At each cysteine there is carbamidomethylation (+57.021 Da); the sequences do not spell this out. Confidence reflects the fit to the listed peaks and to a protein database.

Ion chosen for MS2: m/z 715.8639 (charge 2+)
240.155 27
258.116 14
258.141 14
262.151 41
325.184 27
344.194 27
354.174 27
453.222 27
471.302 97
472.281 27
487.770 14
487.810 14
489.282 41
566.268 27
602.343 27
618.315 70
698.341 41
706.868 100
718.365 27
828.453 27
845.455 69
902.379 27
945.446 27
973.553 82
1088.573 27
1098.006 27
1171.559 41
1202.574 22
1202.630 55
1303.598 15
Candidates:
1. EVGGDKQVEQVSR	firm, 99%
Modifications: none
Elemental formula: C58H99N19O23
Monoisotopic mass: 1429.7161 Da
Precursor error: -2.0 ppm
Matched intensity: 47%
Bonds covered: 7 of 12
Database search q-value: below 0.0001
Measured neutral mass: 1429.713 Da
Order taken from the database: E1-V2, Q7-V8, Q10-V11, S12-R13
Assignments:
240.155 27 unassigned
258.116 14 unassigned
258.141 14 a3
262.151 41 y2
325.184 27 unassigned
344.194 27 y3-NH3
354.174 27 unassigned
453.222 27 unassigned
471.302 97 unassigned
472.281 27 unassigned
487.770 14 unassigned
487.810 14 unassigned
489.282 41 y4
566.268 27 unassigned
602.343 27 unassigned
618.315 70 y5
698.341 41 unassigned
706.868 100 p-H2O++
718.365 27 unassigned
828.453 27 unassigned
845.455 69 y7
902.379 27 unassigned
945.446 27 unassigned
973.553 82 y8
1088.573 27 y9
1098.006 27 unassigned
1171.559 41 unassigned
1202.574 22 unassigned
1202.630 55 y11
1303.598 15 unassigned

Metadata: The sample was taken from Oncorhynchus mykiss. Sample conditions: material: posterior intestinal mucosa; treatment: Yersinia ruckeri biotype 1 (CSF007-82) bath exposure; time: 3 days post exposure; extract: FASP tryptic digest. Enzymatic digestion was performed using trypsin. MS/MS acquired on TripleTOF 5600.